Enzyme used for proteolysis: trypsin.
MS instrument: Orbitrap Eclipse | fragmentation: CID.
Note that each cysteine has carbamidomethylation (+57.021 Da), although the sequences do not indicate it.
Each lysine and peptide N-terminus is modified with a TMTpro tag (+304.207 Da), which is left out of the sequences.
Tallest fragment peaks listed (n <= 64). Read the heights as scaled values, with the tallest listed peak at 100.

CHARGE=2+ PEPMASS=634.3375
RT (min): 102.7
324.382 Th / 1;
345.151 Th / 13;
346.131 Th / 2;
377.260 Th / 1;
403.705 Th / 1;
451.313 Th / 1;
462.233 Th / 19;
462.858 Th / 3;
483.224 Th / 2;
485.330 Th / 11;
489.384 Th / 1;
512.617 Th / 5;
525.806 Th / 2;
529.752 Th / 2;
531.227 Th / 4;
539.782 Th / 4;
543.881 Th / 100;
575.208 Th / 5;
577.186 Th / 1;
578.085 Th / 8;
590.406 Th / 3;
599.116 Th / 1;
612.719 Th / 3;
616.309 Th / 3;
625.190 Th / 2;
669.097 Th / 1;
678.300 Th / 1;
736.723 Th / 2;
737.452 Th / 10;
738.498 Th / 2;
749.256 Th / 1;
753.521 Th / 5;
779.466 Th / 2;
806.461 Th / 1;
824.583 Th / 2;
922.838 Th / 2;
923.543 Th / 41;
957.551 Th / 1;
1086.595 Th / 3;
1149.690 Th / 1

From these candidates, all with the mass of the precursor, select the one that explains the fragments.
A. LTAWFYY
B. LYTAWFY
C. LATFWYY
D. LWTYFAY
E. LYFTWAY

C: LATFWYY.

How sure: 0.98
Assigned peaks:
923.543 → b5
345.151 → y2
737.452 → b4
531.227 → y3
1086.595 → b6
590.406 → b3
678.300 → y4